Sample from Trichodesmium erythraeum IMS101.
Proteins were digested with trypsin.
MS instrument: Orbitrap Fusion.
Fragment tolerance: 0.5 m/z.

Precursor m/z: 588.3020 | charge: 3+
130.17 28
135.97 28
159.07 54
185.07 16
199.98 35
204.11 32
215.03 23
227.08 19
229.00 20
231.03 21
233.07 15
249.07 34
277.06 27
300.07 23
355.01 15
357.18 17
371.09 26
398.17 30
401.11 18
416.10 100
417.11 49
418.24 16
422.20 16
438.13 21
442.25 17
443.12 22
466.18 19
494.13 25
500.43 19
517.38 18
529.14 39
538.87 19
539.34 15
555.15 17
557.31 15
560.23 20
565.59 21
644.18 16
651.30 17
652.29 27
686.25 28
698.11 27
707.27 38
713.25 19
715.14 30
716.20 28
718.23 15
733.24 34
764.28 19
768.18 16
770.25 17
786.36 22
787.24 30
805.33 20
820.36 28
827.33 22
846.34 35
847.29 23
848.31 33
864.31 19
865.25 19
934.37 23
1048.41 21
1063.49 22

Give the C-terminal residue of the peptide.
Lysine, K.

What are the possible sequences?
* NLEHPWSIAWLPDGK [0.99]

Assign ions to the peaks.
- 159.07: immonium W
- 199.98: a2
- 204.11: y2
- 357.18: b3
- 416.10: y4
- 494.13: b4
- 529.14: y5
- 715.14: y6
- 786.36: y7
- 864.31: b7
- 1048.41: b9